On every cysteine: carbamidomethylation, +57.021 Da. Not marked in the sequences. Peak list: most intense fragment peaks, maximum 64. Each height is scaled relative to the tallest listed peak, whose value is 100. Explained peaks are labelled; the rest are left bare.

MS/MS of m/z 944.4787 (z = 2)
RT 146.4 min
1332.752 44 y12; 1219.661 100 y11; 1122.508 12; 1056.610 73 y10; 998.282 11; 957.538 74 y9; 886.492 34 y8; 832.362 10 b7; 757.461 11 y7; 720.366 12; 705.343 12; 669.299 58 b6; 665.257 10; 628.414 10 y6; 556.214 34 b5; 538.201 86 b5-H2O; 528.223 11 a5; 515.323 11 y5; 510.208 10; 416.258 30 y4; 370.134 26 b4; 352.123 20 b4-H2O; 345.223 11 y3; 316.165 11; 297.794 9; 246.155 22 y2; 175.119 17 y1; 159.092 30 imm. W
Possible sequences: {"(-17.03)-QNGSWLYVAEELVAVAR": 0.99}
Precursor mass error: -5.2 ppm | Intensity explained: 89% | Bond coverage: 13 of 16 | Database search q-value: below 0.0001 | Order not shown by the fragments: Q1-S4

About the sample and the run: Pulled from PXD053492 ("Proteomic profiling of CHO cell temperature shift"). Source organism: Cricetulus griseus. Experimental condition: strain: CHO-K1 (monoclonal antibody producing); material: cells; medium: SFM-II; treatment: temperature shift to 31 °C. The protein sample was treated with trypsin for digestion. MS2 spectra: HCD, acquired on Orbitrap Eclipse.